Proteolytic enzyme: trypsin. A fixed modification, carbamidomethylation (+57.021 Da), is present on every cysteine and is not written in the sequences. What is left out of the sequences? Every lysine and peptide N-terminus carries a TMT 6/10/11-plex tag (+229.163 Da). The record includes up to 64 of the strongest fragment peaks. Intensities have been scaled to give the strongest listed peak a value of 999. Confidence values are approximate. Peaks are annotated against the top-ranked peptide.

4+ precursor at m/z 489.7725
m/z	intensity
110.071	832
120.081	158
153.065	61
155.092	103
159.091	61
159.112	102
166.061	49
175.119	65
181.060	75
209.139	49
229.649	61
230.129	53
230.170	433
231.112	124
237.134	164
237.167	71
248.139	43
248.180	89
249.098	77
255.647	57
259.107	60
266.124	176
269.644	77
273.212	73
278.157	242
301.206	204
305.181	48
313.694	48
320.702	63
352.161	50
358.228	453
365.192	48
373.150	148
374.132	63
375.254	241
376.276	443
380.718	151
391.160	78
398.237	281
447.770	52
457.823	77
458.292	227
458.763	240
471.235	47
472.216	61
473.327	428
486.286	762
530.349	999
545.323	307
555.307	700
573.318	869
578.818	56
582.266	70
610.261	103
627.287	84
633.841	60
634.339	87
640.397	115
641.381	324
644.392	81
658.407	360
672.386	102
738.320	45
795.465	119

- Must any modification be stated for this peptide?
  No reportable modification.

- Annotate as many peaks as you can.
  y1 +K at 376.276; y2 +P at 473.327; y2++ at 237.167; y3 +G at 530.349; y4 +Q at 658.407; y5 +H at 795.465; y5++ at 398.237; y6++ +V at 447.770; y8++ +FD at 578.818; b1 +A at 301.206; b2 +G at 358.228; b3 +Q at 486.286; b4 +S at 573.318; b5 +V at 672.386; y4-H2O at 640.397; y4-NH3 at 641.381; y9-H2O++ at 633.841; y9-NH3++ at 634.339; b4-H2O at 555.307; a1 at 273.212; a3 at 458.292; a4 at 545.323; a5 at 644.392; internal VH-CO at 209.139; internal VH at 237.134; internal HQ at 266.124; internal DVH at 352.161; internal VHQ at 365.192; internal QFD at 391.160; H immonium at 110.071; F immonium at 120.081; cleaved tag at 230.170

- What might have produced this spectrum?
  1. AGQSVQFDVHQGPK, 0.99

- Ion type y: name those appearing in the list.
  y1, y2, y3, y4, y5, y6 and y8.

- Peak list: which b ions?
  b1, b2, b3, b4 and b5.

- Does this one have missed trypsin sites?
  There are none.

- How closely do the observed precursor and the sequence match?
  The mass error is -1.1 ppm, as the calculated m/z is 489.7730.